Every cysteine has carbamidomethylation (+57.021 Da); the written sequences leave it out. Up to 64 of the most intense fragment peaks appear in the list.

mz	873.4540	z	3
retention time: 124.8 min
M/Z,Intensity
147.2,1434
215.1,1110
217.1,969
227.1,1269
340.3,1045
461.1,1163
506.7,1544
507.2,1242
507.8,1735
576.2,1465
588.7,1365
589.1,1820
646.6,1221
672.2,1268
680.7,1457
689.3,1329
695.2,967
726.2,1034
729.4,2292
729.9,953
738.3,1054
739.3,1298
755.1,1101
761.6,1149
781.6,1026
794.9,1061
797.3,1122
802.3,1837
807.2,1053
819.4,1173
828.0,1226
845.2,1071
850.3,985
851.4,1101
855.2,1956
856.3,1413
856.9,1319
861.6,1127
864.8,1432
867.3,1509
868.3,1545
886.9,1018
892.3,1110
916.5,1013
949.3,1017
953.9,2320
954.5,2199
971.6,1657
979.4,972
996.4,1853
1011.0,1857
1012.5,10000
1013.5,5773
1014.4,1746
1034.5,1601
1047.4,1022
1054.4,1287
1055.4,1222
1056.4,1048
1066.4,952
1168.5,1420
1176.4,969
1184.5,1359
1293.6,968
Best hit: GAQLHQSQYYDTTLPLLLDSVQK
How sure: 0.99
PTMs: none | Elemental formula: C117H184N30O38 | Precursor mass error: +0.5 ppm | Bonds covered: 10 of 22 | Source protein: Tyrosine-protein kinase Fer (Fer, P70451) | Residues: 191-213 | Taxon: Mus musculus
Ions assigned: y1 = 147.2 | y4 = 461.1 | b5 or b9^2 = 507.2 | y5 = 576.2 | b10^2 = 588.7 | b11^2 = 646.6 | y6-NH3 = 672.2 | y6 = 689.3 | b13-H2O^2 = 738.3 | y7 = 802.3 | b8 = 850.3 | y16^2 = 949.3 | b9-NH3 = 996.4 | y9 = 1012.5 | b10 = 1176.4

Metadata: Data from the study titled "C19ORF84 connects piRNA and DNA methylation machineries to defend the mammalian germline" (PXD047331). This sample is of Mus musculus origin. The protease here was trypsin. Acquired on Orbitrap Fusion Lumos with HCD. Low-resolution MS/MS; allow 0.5 m/z on fragment masses.